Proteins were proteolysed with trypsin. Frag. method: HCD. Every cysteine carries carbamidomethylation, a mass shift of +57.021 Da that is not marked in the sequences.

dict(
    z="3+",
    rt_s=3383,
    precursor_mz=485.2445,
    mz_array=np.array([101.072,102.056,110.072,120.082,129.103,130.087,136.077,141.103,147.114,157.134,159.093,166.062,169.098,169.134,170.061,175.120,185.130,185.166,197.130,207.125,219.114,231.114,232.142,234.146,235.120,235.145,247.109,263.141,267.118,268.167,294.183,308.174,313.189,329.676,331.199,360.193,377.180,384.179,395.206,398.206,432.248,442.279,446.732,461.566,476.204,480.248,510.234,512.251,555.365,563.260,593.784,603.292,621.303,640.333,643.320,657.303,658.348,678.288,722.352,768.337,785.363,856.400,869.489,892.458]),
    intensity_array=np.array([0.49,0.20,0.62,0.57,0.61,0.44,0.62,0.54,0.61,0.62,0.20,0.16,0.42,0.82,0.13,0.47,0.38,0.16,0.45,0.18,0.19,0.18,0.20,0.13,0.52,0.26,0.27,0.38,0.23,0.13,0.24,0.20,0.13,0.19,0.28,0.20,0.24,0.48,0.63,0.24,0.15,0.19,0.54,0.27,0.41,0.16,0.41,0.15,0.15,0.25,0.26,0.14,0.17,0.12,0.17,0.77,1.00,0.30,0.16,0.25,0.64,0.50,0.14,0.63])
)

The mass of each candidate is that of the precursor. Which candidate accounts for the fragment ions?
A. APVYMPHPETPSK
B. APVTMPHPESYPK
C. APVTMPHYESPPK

A, sequence APVYMPHPETPSK. Per candidate, the matched b and y ions number 14 for A, 5 for B and 5 for C.

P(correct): 99%
Assigned peaks: [(102.056, "Imm-E"), (110.072, "Imm-H"), (129.103, "y1-H2O"), (130.087, "y1-NH3"), (136.077, "Imm-Y"), (141.103, "a2"), (147.114, "y1"), (169.098, "b2"), (234.146, "y2"), (268.167, "b3"), (313.189, "y3-H2O"), (329.676, "y6^2"), (331.199, "y3"), (360.193, "PVY internal"), (398.206, "y7^2"), (432.248, "y4"), (446.732, "y8^2"), (461.566, "y12^3"), (512.251, "y9^2"), (593.784, "y10^2"), (640.333, "y6-H2O"), (643.320, "y11^2"), (658.348, "y6"), (892.458, "y8")]